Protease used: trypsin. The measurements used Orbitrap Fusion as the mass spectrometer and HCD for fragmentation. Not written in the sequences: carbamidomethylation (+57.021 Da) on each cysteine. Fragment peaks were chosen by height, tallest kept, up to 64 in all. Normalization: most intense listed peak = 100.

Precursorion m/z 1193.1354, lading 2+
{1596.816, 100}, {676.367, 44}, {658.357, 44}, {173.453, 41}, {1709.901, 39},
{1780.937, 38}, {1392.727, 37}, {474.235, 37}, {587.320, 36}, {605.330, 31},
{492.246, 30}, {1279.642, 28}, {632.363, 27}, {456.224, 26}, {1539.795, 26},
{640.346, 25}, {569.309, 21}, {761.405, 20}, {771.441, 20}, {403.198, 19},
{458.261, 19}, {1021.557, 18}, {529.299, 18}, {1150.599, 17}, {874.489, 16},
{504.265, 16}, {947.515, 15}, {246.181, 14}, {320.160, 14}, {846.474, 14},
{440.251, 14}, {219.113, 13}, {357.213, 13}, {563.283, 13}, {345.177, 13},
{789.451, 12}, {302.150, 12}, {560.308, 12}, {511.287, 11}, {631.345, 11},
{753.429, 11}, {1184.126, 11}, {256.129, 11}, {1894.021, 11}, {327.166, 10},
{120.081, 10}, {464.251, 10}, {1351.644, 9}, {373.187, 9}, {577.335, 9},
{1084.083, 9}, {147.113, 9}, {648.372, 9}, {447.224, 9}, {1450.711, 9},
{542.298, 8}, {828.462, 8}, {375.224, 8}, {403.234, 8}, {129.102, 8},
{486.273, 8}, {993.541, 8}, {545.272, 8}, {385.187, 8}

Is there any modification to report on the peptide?
Modifications to report: none.

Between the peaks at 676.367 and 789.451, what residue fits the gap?
The gap is 113.084, which matches leucine or isoleucine (L/I), residue mass 113.084.

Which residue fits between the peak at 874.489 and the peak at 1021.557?
The distance between the peaks is 147.068, which fits the residue mass of phenylalanine (F), 147.068.

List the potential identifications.
FATTALALGFIEEFLEKEEVK
Match confidence: 99%
Other possibilities: none found

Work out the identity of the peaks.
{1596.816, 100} [y(13)], {676.367, 44} [b(7)], {658.357, 44} [b(7)-H2O], {173.453, 41} [?], {1709.901, 39} [y(14)],
{1780.937, 38} [y(15)], {1392.727, 37} [y(11)], {474.235, 37} [b(5)-H2O], {587.320, 36} [b(6)-H2O], {605.330, 31} [b(6)],
{492.246, 30} [b(5)], {1279.642, 28} [y(10)], {632.363, 27} [y(5)], {456.224, 26} [?], {1539.795, 26} [y(12)],
{640.346, 25} [?], {569.309, 21} [?], {761.405, 20} [y(6)], {771.441, 20} [b(8)-H2O], {403.198, 19} [b(4)-H2O],
{458.261, 19} [?], {1021.557, 18} [y(8)], {529.299, 18} [?], {1150.599, 17} [y(9)], {874.489, 16} [y(7)],
{504.265, 16} [y(4)], {947.515, 15} [y(16)++], {246.181, 14} [y(2)], {320.160, 14} [b(3)], {846.474, 14} [b(9)],
{440.251, 14} [?], {219.113, 13} [b(2)], {357.213, 13} [y(3)-H2O], {563.283, 13} [?], {345.177, 13} [int. ATTA],
{789.451, 12} [b(8)], {302.150, 12} [b(3)-H2O], {560.308, 12} [?], {511.287, 11} [?], {631.345, 11} [?],
{753.429, 11} [?], {1184.126, 11} [parent-H2O++], {256.129, 11} [?], {1894.021, 11} [y(16)], {327.166, 10} [?],
{120.081, 10} [immonium F], {464.251, 10} [a(5)], {1351.644, 9} [?], {373.187, 9} [?], {577.335, 9} [a(6)],
{1084.083, 9} [y(19)++], {147.113, 9} [y(1)], {648.372, 9} [a(7)], {447.224, 9} [int. GFIE], {1450.711, 9} [?],
{542.298, 8} [?], {828.462, 8} [b(9)-H2O], {375.224, 8} [y(3)], {403.234, 8} [?], {129.102, 8} [y(1)-H2O],
{486.273, 8} [?], {993.541, 8} [b(10)], {545.272, 8} [?], {385.187, 8} [?]

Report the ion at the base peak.
The peak at m/z 1596.816 comes from y(13), that is, the last 13 residues (GFIEEFLEKEEVK), charge 1+.

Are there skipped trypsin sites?
Number missed: 1, directly after K17.

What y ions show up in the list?
y1, y2, y3, y4, y5, y6, y7, y8, y9, y10, y11, y12, y13, y14, y15, y16 and y19.